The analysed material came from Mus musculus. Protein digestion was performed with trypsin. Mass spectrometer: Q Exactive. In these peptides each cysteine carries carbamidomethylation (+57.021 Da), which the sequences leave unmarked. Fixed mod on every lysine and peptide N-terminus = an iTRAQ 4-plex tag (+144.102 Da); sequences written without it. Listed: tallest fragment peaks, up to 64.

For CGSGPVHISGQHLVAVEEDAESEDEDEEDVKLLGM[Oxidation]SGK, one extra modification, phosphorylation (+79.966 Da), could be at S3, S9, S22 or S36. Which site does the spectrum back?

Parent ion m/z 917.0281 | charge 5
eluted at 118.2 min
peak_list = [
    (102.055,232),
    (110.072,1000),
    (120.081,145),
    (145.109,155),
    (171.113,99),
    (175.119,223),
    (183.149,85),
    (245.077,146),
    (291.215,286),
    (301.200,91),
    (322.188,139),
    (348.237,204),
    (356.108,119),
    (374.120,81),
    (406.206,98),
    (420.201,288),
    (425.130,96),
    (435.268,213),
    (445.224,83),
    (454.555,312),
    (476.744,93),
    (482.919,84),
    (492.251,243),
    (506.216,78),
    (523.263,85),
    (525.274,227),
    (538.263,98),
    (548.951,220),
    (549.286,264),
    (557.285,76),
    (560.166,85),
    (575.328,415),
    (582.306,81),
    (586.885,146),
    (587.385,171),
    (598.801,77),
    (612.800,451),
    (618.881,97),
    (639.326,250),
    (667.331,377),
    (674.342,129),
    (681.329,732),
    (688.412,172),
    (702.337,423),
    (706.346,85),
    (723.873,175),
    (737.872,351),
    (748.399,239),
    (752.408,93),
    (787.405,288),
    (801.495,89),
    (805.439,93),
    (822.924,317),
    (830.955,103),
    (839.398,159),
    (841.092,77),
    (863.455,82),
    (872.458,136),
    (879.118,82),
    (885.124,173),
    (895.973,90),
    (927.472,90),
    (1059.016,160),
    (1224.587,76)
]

Site = S22; peptide = CGSGPVHISGQHLVAVEEDAES[Phospho]EDEDEEDVKLLGM[Oxidation]SGK. Ion(s) b11^2+ at 612.800, b12^2+ at 681.329 and b13^2+ at 737.872: match for S22, no match for S9. ion(s): y3 at 435.268, y9^2+ at 618.881 and y5 at 639.326 | fits: S22 | does not fit: S36. Putting the modification on S22 matches b11^2+ at 612.800, b12^2+ at 681.329 and b6 at 702.337; putting it on S3 does not.

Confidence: confident, 99%
Assigned peaks: E immonium = 102.06 | H immonium = 110.07 | tag ion = 145.11 | VA internal = 171.11 | ED internal = 245.08 | y1 = 291.22 | y2 = 348.24 | EED-18 internal = 356.11 | EED internal = 374.12 | b7^2+ = 420.20 | y3 = 435.27 | b12^3+ = 454.56 | b8^2+ = 476.74 | b13^3+ = 492.25 | b4 = 506.22 | b14^3+ = 525.27 | b15^3+ = 548.95 | b15^3+ M+1 = 549.29 | y5-64 = 575.33 | y4 = 582.31 | y9-64^2+ = 586.89 | y9-64^2+ M+1 = 587.39 | b11^2+ = 612.80 | y9^2+ = 618.88 | y5 = 639.33 | a6 = 674.34 | b12^2+ = 681.33 | y6-64 = 688.41 | b6 = 702.34 | b19^3+ = 706.35 | b13^2+ = 737.87 | y6 = 752.41 | b14^2+ = 787.41 | y7-64 = 801.50 | y12^2+ = 805.44 | b15^2+ = 822.92 | b7 = 839.40 | b16-18^2+ = 863.46 | b16^2+ = 872.46 | y14^2+ = 927.47 | b19^2+ = 1059.02 | b11 = 1224.59